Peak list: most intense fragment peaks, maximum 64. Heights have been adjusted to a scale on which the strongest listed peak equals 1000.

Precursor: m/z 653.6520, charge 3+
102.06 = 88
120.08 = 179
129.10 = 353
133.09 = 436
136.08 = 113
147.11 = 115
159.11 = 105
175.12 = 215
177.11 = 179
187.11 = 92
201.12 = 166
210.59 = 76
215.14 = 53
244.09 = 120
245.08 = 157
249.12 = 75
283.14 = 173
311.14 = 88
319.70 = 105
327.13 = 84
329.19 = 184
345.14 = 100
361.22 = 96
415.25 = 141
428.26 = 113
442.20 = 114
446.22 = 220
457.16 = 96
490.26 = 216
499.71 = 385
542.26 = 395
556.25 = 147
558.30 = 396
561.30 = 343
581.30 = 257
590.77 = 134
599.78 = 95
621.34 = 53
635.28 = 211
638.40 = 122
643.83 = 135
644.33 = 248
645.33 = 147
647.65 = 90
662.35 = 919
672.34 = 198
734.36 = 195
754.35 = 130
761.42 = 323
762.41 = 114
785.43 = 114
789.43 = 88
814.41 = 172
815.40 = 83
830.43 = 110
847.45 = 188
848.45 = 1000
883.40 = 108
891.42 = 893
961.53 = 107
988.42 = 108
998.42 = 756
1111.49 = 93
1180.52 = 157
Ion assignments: 848.45 y8 | 662.35 y6 | 998.42 b9 | 542.26 b5 | 499.71 b9^2 | 561.30 y5 | 761.42 y7 | 644.33 y6-H2O | 490.26 y4 | 175.12 y1 | 201.12 internal IS | 1180.52 b11-H2O | 245.08 internal DE | 645.33 y6-NH3 | 556.25 b10^2 | 590.77 b11-H2O^2 | 754.35 b7 | 244.09 internal QD | 442.20 b8^2 | 830.43 y8-H2O | 883.40 b8 | 961.53 y9 | 159.11 internal SV-CO | 361.22 y3 | 457.16 internal DPDE | 599.78 b11^2 | 1111.49 b10 | 187.11 internal SV | 647.65 precursor-H2O^3 | 102.06 immonium E
Best candidate: AARQDPDEDISVTAESVR - 0.99
Mods: none
Molecular formula: C79H131N25O33
Error: +0.0 ppm
Matched intensity: 54%
Protein match: Mitogen-activated protein kinase kinase kinase 11 (MAP3K11, Q16584)
Protein positions: 145-162
Species: Homo sapiens
Order taken from the database: A1-D5, P6-D7, S16-V17

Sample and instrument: The sample comes from Homo sapiens. The sample: material: cultured breast cancer cells. Digestion: trypsin. Fragmentation: HCD.